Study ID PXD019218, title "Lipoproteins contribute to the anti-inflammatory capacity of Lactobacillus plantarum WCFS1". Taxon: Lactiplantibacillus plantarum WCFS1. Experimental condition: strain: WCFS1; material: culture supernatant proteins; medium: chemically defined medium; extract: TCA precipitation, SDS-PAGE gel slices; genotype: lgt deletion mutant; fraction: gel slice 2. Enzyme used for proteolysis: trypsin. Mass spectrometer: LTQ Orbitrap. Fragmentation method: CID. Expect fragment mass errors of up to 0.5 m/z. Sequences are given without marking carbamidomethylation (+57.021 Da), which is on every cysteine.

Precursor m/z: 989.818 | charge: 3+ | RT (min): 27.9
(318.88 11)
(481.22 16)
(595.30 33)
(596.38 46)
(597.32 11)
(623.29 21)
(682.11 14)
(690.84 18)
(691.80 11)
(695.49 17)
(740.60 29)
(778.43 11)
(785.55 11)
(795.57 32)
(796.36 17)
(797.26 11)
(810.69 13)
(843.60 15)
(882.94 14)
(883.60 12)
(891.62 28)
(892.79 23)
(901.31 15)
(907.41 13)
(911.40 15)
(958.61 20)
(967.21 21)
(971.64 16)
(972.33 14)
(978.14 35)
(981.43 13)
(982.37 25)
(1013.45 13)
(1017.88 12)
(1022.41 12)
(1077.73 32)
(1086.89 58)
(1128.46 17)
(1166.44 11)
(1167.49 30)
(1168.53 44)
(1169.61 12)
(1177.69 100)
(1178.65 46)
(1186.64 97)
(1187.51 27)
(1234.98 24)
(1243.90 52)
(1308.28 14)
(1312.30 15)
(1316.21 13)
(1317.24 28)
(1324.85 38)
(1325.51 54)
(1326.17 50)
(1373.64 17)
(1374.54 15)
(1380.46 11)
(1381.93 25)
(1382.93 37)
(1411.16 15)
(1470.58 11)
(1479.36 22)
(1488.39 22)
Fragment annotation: y3 318.88; y5 596.38; y5 isotope 597.32; b14++ 690.84; y6 695.49; b15++ 740.60; y7-H2O 778.43; b18++ 901.31; y8-H2O 907.41; y9 982.37; b10 1022.41; b22-H2O++ 1077.73; b22++ 1086.89; y11 1167.49; b24-H2O++ 1177.69; b24++ 1186.64; b25++ 1243.90; b26-H2O++ 1316.21; b26++ 1325.51; b27-H2O++ 1373.64; b14 1380.46; b27++ or y27++ 1382.93; b28++ 1411.16
Leading candidate: TTTIHNAPDATSAVVGTYNAGETVNYN(+0.98)GK (confidence 30%) or TTTIHNAPDATSAVVGTYN(+0.98)AGETVNYNGK (confidence 20%) or TTTIHNAPDATSAVVGTYNAGETVN(+0.98)YNGK (confidence 20%)
Same sequence; the site is what is uncertain.